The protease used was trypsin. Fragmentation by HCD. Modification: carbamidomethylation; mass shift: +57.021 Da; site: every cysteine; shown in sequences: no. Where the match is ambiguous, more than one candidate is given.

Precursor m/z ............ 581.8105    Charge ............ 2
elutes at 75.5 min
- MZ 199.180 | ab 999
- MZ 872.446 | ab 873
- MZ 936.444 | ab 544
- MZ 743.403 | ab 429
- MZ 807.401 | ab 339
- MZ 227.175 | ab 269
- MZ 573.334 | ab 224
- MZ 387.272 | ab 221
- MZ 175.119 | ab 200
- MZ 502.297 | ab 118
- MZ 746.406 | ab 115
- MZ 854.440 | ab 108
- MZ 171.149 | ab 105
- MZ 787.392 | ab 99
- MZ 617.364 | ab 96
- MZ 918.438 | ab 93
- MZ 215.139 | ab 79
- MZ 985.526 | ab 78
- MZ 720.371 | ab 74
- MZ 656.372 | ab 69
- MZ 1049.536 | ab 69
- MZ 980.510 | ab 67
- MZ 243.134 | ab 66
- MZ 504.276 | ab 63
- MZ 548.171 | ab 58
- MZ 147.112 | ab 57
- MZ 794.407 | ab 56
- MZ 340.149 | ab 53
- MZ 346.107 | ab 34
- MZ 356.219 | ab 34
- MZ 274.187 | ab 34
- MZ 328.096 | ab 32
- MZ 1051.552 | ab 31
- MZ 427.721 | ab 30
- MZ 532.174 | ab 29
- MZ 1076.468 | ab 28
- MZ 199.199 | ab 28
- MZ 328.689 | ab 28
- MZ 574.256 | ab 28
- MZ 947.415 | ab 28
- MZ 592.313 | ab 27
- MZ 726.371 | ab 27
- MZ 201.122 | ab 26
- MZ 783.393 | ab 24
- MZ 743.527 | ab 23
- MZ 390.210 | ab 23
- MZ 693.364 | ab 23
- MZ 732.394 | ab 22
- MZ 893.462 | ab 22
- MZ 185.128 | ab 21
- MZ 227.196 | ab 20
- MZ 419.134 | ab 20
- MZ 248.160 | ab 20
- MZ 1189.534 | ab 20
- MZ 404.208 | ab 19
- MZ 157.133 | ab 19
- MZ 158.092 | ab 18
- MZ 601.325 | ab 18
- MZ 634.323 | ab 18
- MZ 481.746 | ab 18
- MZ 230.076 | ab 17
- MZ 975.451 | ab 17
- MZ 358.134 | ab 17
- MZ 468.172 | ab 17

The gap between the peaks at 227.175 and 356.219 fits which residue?
The step is 129.044; glutamate (E) has residue mass 129.043 and matches it.

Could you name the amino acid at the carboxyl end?
R, arginine.

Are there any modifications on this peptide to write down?
Yes. Mods: oxidation on M5.

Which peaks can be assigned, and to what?
158.092 y1-NH3
175.119 y1
199.180 a2
215.139 IE-CO internal
227.175 b2
243.134 IE internal
274.187 y2
356.219 b3
387.272 y3
404.208 y7++
502.297 y4
573.334 y5
656.372 y6-CH4SO
720.371 y6
743.403 y7-CH4SO
807.401 y7
872.446 y8-CH4SO
918.438 y8-H2O
936.444 y8
985.526 y9-CH4SO
1049.536 y9

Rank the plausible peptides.
LIESM(ox)ADLVR
Estimated probability: 0.99

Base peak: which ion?
m/z 199.180 is a2: the first 2 residues (LI), charge 1+, minus CO.